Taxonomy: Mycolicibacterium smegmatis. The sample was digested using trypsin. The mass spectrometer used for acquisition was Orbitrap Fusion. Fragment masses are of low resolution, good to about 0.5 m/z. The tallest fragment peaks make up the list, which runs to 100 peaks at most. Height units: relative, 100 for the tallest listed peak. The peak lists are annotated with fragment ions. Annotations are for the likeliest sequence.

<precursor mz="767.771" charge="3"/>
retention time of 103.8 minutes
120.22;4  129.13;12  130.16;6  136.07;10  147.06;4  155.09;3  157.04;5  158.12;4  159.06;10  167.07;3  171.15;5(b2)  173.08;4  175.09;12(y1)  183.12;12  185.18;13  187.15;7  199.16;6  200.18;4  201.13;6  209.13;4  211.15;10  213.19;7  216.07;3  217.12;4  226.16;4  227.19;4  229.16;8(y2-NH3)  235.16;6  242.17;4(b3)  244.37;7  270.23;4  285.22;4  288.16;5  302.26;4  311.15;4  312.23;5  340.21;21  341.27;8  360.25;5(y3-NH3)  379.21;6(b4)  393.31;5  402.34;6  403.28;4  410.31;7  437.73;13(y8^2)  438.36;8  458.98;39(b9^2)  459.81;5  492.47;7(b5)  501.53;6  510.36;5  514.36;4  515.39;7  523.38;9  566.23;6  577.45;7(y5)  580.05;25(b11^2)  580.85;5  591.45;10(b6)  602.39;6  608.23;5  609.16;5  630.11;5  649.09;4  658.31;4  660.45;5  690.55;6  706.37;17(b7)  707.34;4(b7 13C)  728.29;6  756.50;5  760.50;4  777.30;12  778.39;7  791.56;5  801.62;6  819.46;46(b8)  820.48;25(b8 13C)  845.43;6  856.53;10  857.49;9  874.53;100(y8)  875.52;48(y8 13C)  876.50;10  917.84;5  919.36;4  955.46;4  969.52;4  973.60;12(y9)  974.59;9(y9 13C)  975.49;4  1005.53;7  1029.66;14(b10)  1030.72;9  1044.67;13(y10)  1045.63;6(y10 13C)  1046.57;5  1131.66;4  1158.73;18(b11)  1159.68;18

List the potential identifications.
- AVAHLVDLPLEVAVPSLTVMAR [near certain, 99%]

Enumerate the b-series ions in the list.
b2, b3, b4, b5, b6, b7, b8, b9, b10 and b11.